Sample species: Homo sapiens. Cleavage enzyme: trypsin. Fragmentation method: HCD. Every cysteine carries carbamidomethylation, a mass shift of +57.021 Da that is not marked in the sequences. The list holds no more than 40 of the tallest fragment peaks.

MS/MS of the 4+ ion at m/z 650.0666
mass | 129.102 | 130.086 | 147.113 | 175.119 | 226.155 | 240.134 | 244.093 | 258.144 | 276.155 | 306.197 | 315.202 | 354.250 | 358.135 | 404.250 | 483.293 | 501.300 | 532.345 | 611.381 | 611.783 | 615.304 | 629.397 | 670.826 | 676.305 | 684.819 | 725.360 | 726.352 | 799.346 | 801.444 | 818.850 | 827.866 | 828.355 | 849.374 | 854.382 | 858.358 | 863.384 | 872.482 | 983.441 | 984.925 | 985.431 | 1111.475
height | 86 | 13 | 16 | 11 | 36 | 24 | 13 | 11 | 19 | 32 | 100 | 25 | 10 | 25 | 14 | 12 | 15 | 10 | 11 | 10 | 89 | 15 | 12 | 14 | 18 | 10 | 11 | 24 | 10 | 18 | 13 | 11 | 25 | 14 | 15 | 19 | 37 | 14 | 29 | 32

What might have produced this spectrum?
[Gln->pyro-Glu]-QKAREEEEQKEGGDGAAGDPKKEK
Probability: 99%

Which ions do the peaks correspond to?
129.10 is y1-H2O | 130.09 is y1-NH3 | 147.11 is y1 | 226.16 is int. PK | 240.13 is b2 | 244.09 is int. EGG | 258.14 is y2-H2O | 276.16 is y2 | 306.20 is y5-H2O²⁺ | 315.20 is y5²⁺ | 354.25 is int. PKK | 404.25 is y3 | 483.29 is int. PKKE | 532.35 is y4 | 611.38 is y5-H2O | 611.78 is b10-NH3²⁺ | 615.30 is y13²⁺ | 629.40 is y5 | 670.83 is y14-H2O²⁺ | 676.31 is b11-NH3²⁺ | 684.82 is b11²⁺ | 725.36 is b6 | 801.44 is y7 | 827.87 is b15²⁺ | 854.38 is b16-H2O²⁺ | 863.38 is b16²⁺ | 872.48 is y8 | 983.44 is b8 | 984.93 is b19²⁺ | 985.43 is b19²⁺ M+1

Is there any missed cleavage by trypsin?
n = 5; after K2, R4, K10, K21 and K22.

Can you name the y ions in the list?
y1, y2, y3, y4, y5, y7, y8 and y13.